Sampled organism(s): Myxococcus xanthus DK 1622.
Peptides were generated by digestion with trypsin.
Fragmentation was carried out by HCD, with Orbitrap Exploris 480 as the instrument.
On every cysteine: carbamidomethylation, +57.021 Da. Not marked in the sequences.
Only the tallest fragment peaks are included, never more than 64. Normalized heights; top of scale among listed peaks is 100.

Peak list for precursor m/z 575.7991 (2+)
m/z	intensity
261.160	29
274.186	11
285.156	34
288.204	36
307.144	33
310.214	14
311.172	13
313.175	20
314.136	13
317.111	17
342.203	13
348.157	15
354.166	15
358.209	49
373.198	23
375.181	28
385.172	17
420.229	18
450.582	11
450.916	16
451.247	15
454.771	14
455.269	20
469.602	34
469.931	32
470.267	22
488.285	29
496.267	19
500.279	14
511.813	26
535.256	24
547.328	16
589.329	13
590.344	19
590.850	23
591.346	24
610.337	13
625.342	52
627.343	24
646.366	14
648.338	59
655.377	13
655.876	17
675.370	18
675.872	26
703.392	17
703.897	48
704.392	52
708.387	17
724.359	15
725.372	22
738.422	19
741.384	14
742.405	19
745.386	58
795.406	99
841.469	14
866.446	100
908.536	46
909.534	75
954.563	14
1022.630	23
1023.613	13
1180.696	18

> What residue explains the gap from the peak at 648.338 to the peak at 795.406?
The interval measures 147.068 and matches phenylalanine (F), residue mass 147.068.

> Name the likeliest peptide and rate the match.
1) GNIAFLDLCK	0.99

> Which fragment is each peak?
285.156 b3, 307.144 y2, 342.203 LDL internal, 420.229 y3, 535.256 y4, 648.338 y5, 795.406 y6, 866.446 y7
Further peaks fit a co-eluting peptide: SDNPESAIGLLHAELR/3 at m/z 574.63, with 288.204 y2, 317.111 b3, 488.285 y4, 625.342 y5, 738.422 y6, 908.536 y8